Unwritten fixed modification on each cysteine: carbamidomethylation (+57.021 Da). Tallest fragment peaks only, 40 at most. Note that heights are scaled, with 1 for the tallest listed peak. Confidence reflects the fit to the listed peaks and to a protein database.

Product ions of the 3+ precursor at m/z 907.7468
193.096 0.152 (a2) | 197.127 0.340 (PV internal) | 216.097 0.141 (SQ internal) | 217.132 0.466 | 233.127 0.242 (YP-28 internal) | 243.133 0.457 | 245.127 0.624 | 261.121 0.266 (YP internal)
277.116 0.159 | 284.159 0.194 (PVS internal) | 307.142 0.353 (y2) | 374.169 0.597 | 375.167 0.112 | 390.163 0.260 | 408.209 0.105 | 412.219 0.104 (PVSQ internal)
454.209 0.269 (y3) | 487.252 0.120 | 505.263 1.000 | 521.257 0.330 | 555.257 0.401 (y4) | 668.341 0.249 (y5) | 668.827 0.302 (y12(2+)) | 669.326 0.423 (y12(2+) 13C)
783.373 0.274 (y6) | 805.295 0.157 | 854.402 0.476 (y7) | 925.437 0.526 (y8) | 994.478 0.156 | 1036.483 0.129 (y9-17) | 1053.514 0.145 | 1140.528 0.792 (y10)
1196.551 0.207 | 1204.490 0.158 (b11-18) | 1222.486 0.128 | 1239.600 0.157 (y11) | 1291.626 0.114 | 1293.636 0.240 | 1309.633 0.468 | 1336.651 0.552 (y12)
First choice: GYTDM(+15.99)TYGFLGYPVSQAADITFCK (99%)
Mods: oxidation on M5
Formula: C123H177N27O39S2
Theoretical neutral mass: 2720.2138 Da
Share of listed intensity explained: 53%
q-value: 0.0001
From protein: Tryptophan--tRNA ligase (trpS, Q2RH70)
Order taken from the database: G1-Y12, S15-Q16, C23-K24

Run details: Organism(s): Moorella thermoacetica ATCC 39073. Experimental condition: strain: ATCC 39073; material: spores; treatment: sporulation at 55 °C; medium: meat liver agar; extract: total spore protein extract. Protease: trypsin. Mass spectrometer Exactive Plus, fragmentation HCD.